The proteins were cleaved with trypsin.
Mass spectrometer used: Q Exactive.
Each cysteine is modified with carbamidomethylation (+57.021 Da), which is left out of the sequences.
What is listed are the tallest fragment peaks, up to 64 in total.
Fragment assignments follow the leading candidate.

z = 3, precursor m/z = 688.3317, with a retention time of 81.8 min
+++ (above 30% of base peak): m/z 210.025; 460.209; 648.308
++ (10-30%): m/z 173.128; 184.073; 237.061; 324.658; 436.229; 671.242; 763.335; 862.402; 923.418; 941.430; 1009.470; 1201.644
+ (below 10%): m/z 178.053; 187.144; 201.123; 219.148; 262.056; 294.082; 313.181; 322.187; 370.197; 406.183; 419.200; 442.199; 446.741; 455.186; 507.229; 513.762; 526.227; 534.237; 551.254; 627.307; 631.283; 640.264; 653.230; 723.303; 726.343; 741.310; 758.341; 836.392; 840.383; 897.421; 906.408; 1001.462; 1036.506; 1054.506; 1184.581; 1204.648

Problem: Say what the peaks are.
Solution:
173.13 a2
201.12 b2
322.19 y2
324.66 y5++
419.20 y3-NH3
436.23 y3
455.19 int(SETH)
551.25 y4
631.28 y5-NH3
648.31 y5
726.34 b7
763.34 y6
840.38 b8
862.40 y7
923.42 b9-H2O
941.43 b9
1009.47 y8
1036.51 b10-H2O
1054.51 b10

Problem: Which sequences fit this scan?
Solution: {"SLSETHANTLFVDPDNFR": "near certain"}

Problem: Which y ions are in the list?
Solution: y2, y3, y4, y5, y6, y7 and y8.

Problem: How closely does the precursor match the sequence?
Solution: The calculated m/z comes out at 688.3325, for an error of -1.1 ppm.